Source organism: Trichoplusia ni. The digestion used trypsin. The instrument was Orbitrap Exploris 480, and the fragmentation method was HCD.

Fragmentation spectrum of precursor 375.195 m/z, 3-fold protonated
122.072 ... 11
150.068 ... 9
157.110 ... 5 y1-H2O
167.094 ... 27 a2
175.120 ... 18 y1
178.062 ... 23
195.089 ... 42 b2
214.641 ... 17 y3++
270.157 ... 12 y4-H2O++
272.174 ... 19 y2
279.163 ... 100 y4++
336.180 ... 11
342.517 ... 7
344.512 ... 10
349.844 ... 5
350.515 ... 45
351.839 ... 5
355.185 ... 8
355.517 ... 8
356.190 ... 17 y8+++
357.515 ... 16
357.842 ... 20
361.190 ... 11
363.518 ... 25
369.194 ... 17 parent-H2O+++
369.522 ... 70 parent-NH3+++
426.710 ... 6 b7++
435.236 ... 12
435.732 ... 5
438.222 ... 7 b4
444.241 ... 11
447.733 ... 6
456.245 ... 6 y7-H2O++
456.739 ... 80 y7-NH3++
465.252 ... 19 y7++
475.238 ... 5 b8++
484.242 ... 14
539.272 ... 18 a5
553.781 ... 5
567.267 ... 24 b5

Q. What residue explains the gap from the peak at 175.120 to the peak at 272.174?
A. They sit 97.054 apart, and that matches proline (P) (residue mass 97.053).

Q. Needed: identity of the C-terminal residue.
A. Arginine, R.

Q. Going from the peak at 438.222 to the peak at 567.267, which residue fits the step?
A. The difference is 129.045, which corresponds to glutamate (E), residue mass 129.043.

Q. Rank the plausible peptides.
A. GHSREERPR
Assignment confidence: very high, 99%